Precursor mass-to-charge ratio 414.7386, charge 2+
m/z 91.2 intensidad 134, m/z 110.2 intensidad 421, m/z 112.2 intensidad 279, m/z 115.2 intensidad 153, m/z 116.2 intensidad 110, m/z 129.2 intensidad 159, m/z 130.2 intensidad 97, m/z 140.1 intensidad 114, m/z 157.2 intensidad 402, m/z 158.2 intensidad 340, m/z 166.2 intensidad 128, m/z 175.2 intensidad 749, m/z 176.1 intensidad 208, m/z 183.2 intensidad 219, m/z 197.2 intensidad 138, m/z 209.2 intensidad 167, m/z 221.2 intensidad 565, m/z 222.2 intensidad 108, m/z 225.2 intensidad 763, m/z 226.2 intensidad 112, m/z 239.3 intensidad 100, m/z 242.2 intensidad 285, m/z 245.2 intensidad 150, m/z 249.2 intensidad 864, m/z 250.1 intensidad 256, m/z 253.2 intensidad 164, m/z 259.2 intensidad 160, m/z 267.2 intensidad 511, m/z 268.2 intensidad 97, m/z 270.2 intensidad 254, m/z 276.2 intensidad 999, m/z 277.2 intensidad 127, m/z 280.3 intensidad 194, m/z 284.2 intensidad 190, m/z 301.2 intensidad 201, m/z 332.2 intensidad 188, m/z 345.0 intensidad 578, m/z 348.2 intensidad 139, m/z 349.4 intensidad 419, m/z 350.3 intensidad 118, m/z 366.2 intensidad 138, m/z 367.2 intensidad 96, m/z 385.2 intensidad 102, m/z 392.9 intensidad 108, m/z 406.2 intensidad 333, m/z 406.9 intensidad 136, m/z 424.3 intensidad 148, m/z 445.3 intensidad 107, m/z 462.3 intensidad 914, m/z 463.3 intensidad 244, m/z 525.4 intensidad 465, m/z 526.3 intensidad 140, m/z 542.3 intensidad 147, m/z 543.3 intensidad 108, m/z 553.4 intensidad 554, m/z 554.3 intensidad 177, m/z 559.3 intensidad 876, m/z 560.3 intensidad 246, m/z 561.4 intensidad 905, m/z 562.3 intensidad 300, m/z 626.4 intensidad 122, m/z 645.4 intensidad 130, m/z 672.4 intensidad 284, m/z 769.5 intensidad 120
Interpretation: RIPGETR
Est. probability: 99%
PTMs: none; Elemental formula: C34H61N13O11; Calculated monoisotopic mass: 827.4613 Da; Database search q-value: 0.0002; Organism: Trypanosoma brucei; Measured neutral mass: 827.463 Da; Order not shown by the fragments: none
Fragment assignments: a1 (129.2), y1-18 (157.2), y1 (175.2), a2 (242.2), b2-17 (253.2), y2-17 (259.2), b2 (270.2), y2 (276.2), y5^2+ (280.3), b4 (424.3), y4-17 (445.3), y4 (462.3), y4 13C (463.3), y5-17 (542.3), b5 (553.4), b5 13C (554.3), y5 (559.3), y5 13C (560.3), y6 (672.4)

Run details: Sample source (organism): Trypanosoma brucei. The sample: strain: procyclic form 29-13; material: mitochondrial extract; extract: streptavidin pulldown of biotinylated proteins; genotype: RESC6-TurboID, RESC14 RNAi. The digest was prepared with trypsin. The spectra come from Orbitrap Fusion Lumos, and fragmentation was by HCD. Fragment masses are of low resolution, good to about 0.5 m/z.